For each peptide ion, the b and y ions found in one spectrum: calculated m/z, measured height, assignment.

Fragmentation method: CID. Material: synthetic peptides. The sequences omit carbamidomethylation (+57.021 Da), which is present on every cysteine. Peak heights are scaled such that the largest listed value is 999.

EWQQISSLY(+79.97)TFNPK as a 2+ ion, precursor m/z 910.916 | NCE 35
<peaks>
1136.502:999 "y9"
849.354:480 "y6"
1049.470:250 "y8"
685.330:190 "b5"
1249.586:190 "y10"
606.325:160 "y5"
962.438:120 "y7"
846.395:100 "y13^2"
972.479:90 "b8"
1577.667:90 "b12"
753.355:70 "y12^2"
859.394:70 "b7"
572.246:60 "b4"
772.362:60 "b6"
1215.508:50 "b9"
358.208:40 "y3"
1463.624:40 "b11"
444.188:30 "b3"
1377.645:30 "y11"
505.277:20 "y4"
689.326:20 "y11^2"
1316.556:20 "b10"
481.723:10 "y7^2"
1674.720:10 "b13"
</peaks>

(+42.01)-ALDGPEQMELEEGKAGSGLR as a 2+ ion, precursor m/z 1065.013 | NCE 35
<peaks>
894.433:999 "y17^2"
745.432:170 "y8"
874.474:160 "y9"
560.315:130 "y6"
1003.517:130 "y10"
1116.601:130 "y11"
1245.643:130 "y12"
1376.684:120 "y13"
865.923:100 "y16^2"
884.382:90 "b8"
951.947:90 "y18^2"
489.278:70 "y5"
1008.489:70 "y19^2"
753.341:60 "b7"
1013.424:40 "b9"
688.410:30 "y7"
820.877:30 "b15^2"
1504.742:30 "y14"
432.257:20 "y4"
817.396:20 "y15^2"
1640.747:20 "b15"
345.224:10 "y3"
399.187:10 "b4"
785.359:10 "b14^2"
977.957:10 "b19^2"
1126.509:10 "b10"
1730.838:10 "y16"
</peaks>

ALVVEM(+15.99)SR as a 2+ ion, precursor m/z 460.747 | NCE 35
<peaks>
637.297:999 "y5"
736.366:869 "y6"
368.687:679 "y6^2"
538.229:529 "y4"
284.197:450 "b3"
185.128:390 "b2"
383.265:240 "b4"
409.186:130 "y3"
262.151:90 "y2"
512.308:80 "b5"
659.343:60 "b6"
425.229:30 "y7^2"
746.375:20 "b7"
175.119:10 "y1"
</peaks>

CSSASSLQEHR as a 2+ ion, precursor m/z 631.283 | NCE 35
<peaks>
856.427:999 "y7"
769.395:646 "y6"
507.752:529 "y9^2"
569.279:500 "y4"
1014.496:500 "y9"
927.464:382 "y8"
441.220:353 "y3"
312.178:294 "y2"
551.268:264 "y10^2"
682.363:264 "y5"
1087.447:206 "b10"
335.102:147 "b3"
428.717:147 "y7^2"
248.070:118 "b2"
544.227:118 "b10^2"
406.139:88 "b4"
493.171:88 "b5"
950.388:88 "b9"
464.236:59 "y8^2"
580.203:59 "b6"
821.346:59 "b8"
1101.528:59 "y10"
385.201:29 "y6^2"
693.287:29 "b7"
</peaks>

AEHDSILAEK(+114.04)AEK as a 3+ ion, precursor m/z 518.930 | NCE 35
<peaks>
789.410:999 "y6"
677.852:939 "y11^2"
395.209:889 "y6^2"
653.289:879 "b6"
704.839:799 "b12^2"
766.373:789 "b7"
718.373:649 "y5"
589.330:599 "y4"
451.751:480 "y7^2"
347.193:460 "y3"
453.173:360 "b4"
837.410:360 "b8"
640.318:290 "b11^2"
604.799:280 "b10^2"
483.730:270 "b9^2"
276.155:200 "y2"
551.809:190 "y9^2"
609.322:180 "y10^2"
966.453:180 "b9"
201.087:160 "b2"
383.690:140 "b7^2"
419.209:140 "b8^2"
359.690:120 "y5^2"
338.146:110 "b3"
540.205:100 "b5"
902.494:100 "y7"
295.169:90 "y4^2"
508.293:70 "y8^2"
327.148:40 "b6^2"
227.090:30 "b4^2"
270.606:30 "b5^2"
147.113:20 "y1"
742.373:20 "y12^2"
</peaks>

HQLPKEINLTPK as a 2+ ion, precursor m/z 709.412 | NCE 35
<peaks>
1039.615:999 "y9"
1152.699:586 "y10"
1174.658:456 "b10"
640.882:293 "y11^2"
266.125:228 "b2"
379.209:206 "b3"
244.166:195 "y2"
343.216:119 "y6^2"
1073.610:109 "b9"
345.213:76 "y3"
587.833:76 "b10^2"
636.359:76 "b11^2"
685.424:65 "y6"
814.467:54 "y7"
520.311:43 "y9^2"
846.483:43 "b7"
1280.757:43 "y11"
572.340:33 "y5"
960.526:33 "b8"
604.357:22 "b5"
942.562:22 "y8"
1271.711:22 "b11"
458.297:11 "y4"
537.309:11 "b9^2"
733.399:11 "b6"
</peaks>

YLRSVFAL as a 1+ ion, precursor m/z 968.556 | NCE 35
<peaks>
837.462:999 "b7"
433.256:480 "b3"
766.425:290 "b6"
692.409:280 "y6"
520.288:180 "b4"
619.356:130 "b5"
805.493:60 "y7"
350.207:30 "y3"
277.155:20 "b2"
536.308:20 "y5"
449.276:10 "y4"
</peaks>

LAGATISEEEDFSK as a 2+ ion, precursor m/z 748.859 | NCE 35
<peaks>
970.400:999 "y8"
1184.532:350 "y10"
1083.484:340 "y9"
883.368:190 "y7"
1312.590:170 "y12"
527.319:110 "b6"
656.799:90 "y12^2"
381.213:80 "y3"
496.240:80 "y4"
625.283:80 "y5"
692.317:70 "y13^2"
414.235:60 "b5"
1116.505:60 "b11"
313.187:50 "b4"
242.150:30 "b3"
754.325:30 "y6"
1001.479:30 "b10"
1255.569:30 "y11"
1263.574:30 "b12"
234.145:20 "y2"
592.770:20 "y10^2"
614.351:20 "b7"
872.436:20 "b9"
1350.606:20 "b13"
1383.627:10 "y13"
</peaks>

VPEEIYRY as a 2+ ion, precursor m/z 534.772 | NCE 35
<peaks>
485.237:999 "y7^2"
872.415:130 "y6"
444.235:100 "b7^2"
501.246:100 "y3"
743.372:100 "y5"
614.330:70 "y4"
969.468:50 "y7"
338.182:40 "y2"
197.128:30 "b2"
326.171:30 "b3"
455.214:30 "b4"
182.081:20 "y1"
568.298:20 "b5"
887.462:20 "b7"
</peaks>

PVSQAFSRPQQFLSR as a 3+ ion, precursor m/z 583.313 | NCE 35
<peaks>
776.405:999 "y13^2"
668.860:150 "y11^2"
633.341:140 "y10^2"
825.939:90 "y14^2"
732.889:80 "y12^2"
559.807:50 "y9^2"
197.128:30 "b2"
483.256:30 "b5"
437.233:20 "b8^2"
516.291:20 "y8^2"
284.160:10 "b3"
412.219:10 "b4"
875.473:10 "y7"
</peaks>

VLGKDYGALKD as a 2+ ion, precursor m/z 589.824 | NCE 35
<peaks>
917.509:999 "b9"
483.748:759 "y9^2"
523.306:729 "b10^2"
966.489:729 "y9"
540.290:599 "y10^2"
666.346:400 "y6"
513.303:370 "b5"
781.373:310 "y7"
804.425:270 "b8"
262.140:180 "y2"
503.282:170 "y5"
676.366:130 "b6"
455.237:120 "y8^2"
459.258:100 "b9^2"
909.468:90 "y8"
213.160:80 "b2"
375.224:80 "y3"
398.276:80 "b4"
733.388:70 "b7"
446.261:40 "y4"
270.181:30 "b3"
391.190:30 "y7^2"
1045.604:30 "b10"
367.198:20 "b7^2"
402.716:20 "b8^2"
1079.573:20 "y10"
252.145:10 "y5^2"
333.676:10 "y6^2"
</peaks>

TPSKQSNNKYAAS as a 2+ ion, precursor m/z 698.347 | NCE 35
<peaks>
645.826:999 "b12^2"
610.307:699 "b11^2"
574.788:270 "b10^2"
599.297:160 "y11^2"
629.325:140 "b6"
653.325:120 "y6"
555.781:110 "y10^2"
985.506:100 "b9"
539.282:80 "y5"
493.257:70 "b9^2"
857.411:70 "b8"
743.368:60 "b7"
767.368:60 "y7"
647.823:50 "y12^2"
854.400:50 "y8"
411.187:40 "y4"
982.459:40 "y9"
1110.554:30 "y10"
1197.586:30 "y11"
414.235:20 "b4"
491.733:20 "y9^2"
542.293:20 "b5"
1148.569:20 "b10"
</peaks>

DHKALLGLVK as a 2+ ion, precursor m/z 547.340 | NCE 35
<peaks>
489.827:999 "y9^2"
713.492:200 "y7"
841.587:180 "y8"
529.371:150 "y5"
253.093:130 "b2"
642.455:50 "y6"
947.567:40 "b9"
381.188:30 "b3"
416.287:30 "y4"
452.225:30 "b4"
421.297:20 "y8^2"
474.287:20 "b9^2"
565.309:20 "b5"
678.393:20 "b6"
848.499:20 "b8"
246.181:10 "y2"
</peaks>

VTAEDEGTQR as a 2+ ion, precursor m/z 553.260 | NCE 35
<peaks>
905.396:999 "y8"
705.316:470 "y6"
453.202:350 "y8^2"
461.247:330 "y4"
503.725:320 "y9^2"
834.359:310 "y7"
590.289:250 "y5"
201.123:190 "b2"
516.230:120 "b5"
401.203:110 "b4"
645.273:80 "b6"
1006.444:80 "y9"
404.225:70 "y3"
303.178:50 "y2"
931.400:40 "b9"
175.119:20 "y1"
417.683:20 "y7^2"
702.294:20 "b7"
803.342:20 "b8"
272.160:10 "b3"
</peaks>